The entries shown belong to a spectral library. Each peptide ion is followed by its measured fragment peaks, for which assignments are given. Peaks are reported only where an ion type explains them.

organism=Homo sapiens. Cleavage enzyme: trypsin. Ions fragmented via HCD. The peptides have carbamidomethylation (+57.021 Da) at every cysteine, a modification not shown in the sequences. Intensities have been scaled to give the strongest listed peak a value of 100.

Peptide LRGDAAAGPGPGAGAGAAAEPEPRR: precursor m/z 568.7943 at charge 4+
101.0717;9 internal-AG-CO
102.0556;6 E immonium
112.0874;4 R-NH3 immonium
115.0872;11 internal-AA-CO
127.0870;28 b2-NH3 2+
129.0661;7 internal-AG
143.0823;3 internal-AA
155.0818;43 internal-GP
175.1192;41 y1
186.0883;6 internal-GAG
199.1078;3 internal-EP-CO
200.1035;3 internal-AAG
212.1036;13 internal-GPG
214.6404;11 y3 2+
226.1187;15 internal-AGP
227.1035;3 internal-EP
253.1669;6 b2-NH3
257.1256;4 internal-GAGA
283.1406;13 internal-AGPG
297.1572;3 internal-AAGP
309.1549;8 internal-GPGP
319.1777;3 b7-H2O 2+
327.6880;29 y5 2+
354.1777;8 internal-PGAGA
380.1951;2 internal-PGPGA
411.2004;3 internal-PGAGAG
411.2496;7 y3-NH3
424.7226;17 b10-H2O 2+
428.2739;34 y3
437.2140;3 internal-PGPGAG
442.2404;18 b4
454.2439;3 y8-H2O 2+
463.2441;7 y8 2+
469.5767;19 y15 3+
469.9131;22 y15 3+ isotope
480.2571;3 internal-PEPR
501.7589;3 b12-H2O 2+
513.2797;9 b5
520.9363;6 y17 3+
527.2775;23 y10 2+
556.3195;11 a6
562.7972;13 y11 2+
564.5383;4 precursor-NH3 4+
584.3157;38 b6
591.3066;47 y12 2+
626.8257;23 y13 2+
637.3432;18 b7-H2O
654.3690;24 y5
684.3815;24 a8
695.3482;8 b8-NH3
703.8616;61 y15 2+
712.3745;100 b8
723.8543;3 y16-NH3 2+
732.3710;47 y16 2+
766.3876;5 y6-NH3
780.8957;14 y17 2+
800.9003;3 b20-H2O 2+
809.4075;3 y18 2+
837.4182;7 y7-NH3
838.4487;17 a10
866.4482;34 b10
908.4575;3 y8-NH3
1036.5112;3 y10-NH3
Posterior probability: 0.99